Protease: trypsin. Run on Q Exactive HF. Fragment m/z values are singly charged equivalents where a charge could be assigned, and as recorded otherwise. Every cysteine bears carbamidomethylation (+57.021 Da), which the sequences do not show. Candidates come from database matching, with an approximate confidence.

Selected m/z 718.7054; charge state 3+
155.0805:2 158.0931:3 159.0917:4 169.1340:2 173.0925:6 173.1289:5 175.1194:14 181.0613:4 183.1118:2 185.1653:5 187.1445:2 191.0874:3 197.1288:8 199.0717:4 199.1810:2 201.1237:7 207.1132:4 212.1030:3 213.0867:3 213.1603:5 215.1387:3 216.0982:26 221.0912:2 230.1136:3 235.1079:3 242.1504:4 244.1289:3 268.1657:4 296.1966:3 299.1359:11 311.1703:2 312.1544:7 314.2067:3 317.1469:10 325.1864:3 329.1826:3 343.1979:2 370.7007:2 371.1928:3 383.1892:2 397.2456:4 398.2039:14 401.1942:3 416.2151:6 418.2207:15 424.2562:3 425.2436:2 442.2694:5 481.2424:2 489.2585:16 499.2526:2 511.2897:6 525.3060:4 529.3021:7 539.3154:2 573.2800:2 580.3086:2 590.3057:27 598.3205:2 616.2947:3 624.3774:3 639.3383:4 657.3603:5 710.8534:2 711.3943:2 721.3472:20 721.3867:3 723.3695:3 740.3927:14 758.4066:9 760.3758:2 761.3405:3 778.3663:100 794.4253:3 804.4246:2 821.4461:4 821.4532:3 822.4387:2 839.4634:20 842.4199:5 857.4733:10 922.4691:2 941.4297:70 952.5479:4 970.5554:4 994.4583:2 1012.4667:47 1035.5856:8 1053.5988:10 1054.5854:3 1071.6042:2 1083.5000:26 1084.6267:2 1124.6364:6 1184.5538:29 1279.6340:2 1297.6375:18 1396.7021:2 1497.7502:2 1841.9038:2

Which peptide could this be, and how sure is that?
1. SQTVLQTVLTAAYGMTAGWR (prob. 99%)

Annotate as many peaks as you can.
{"y1+ +R": 175.1194, "y3+ +GW": 418.2207, "y4+ +A": 489.2585, "y5+ +T": 590.3057, "y6+ +M": 721.3472, "y7+ +G": 778.3663, "y8+ +Y": 941.4297, "y9+ +A": 1012.4667, "y10+ +A": 1083.5000, "y11+ +T": 1184.5538, "y12+ +L": 1297.6375, "y13+ +V": 1396.7021, "y14+ +T": 1497.7502, "b2+ +SQ": 216.0982, "b3+ +T": 317.1469, "b4+ +V": 416.2151, "b5+ +L": 529.3021, "b6+ +Q": 657.3603, "b7+ +T": 758.4066, "b8+ +V": 857.4733, "b9+ +L": 970.5554, "b10+ +T": 1071.6042, "y1-NH3+": 158.0931, "y3-NH3+": 401.1942, "y5-NH3+": 573.2800, "y7-NH3+": 761.3405, "y9-H2O+": 994.4583, "y12-H2O+": 1279.6340, "b2-NH3+": 199.0717, "b3-H2O+": 299.1359, "b4-H2O+": 398.2039, "b5-H2O+": 511.2897, "b7-H2O+": 740.3927, "b8-H2O+": 839.4634, "b9-H2O+": 952.5479, "b10-H2O+": 1053.5988, "b10-NH3+": 1054.5854, "b11-H2O+": 1124.6364, "int TA-H2O": 155.0805, "int TA": 173.0925, "int TV-CO": 173.1289, "int TV-H2O": 183.1118, "int VL-CO": 185.1653, "int LT-CO": 187.1445, "int LT-H2O": 197.1288, "int TV": 201.1237, "int AY-CO": 207.1132, "int QT-H2O": 212.1030, "int VL": 213.1603, "int LT": 215.1387, "int YG": 221.0912, "int QT": 230.1136, "int AY": 235.1079, "int LQ": 242.1504, "int TAA": 244.1289, "int TVL-H2O": 296.1966, "int QTV-H2O": 311.1703, "int TVL": 314.2067, "int LQT-H2O": 325.1864, "int QTV": 329.1826, "int LQT": 343.1979, "int QTVL": 442.2694, "imm W": 159.0917}

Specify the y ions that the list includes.
y1, y3, y4, y5, y6, y7, y8, y9, y10, y11, y12, y13 and y14.

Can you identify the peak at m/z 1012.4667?
m/z 1012.4667 is y9+: the last 9 residues (AYGMTAGWR), charge 1+.

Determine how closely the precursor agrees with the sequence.
The m/z should be 718.7053 in theory, so the error is +0.2 ppm.

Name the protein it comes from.
ABC transporter ATP-binding protein YlmA (ylmA2, A0ABY3Z927), residues 100 to 119.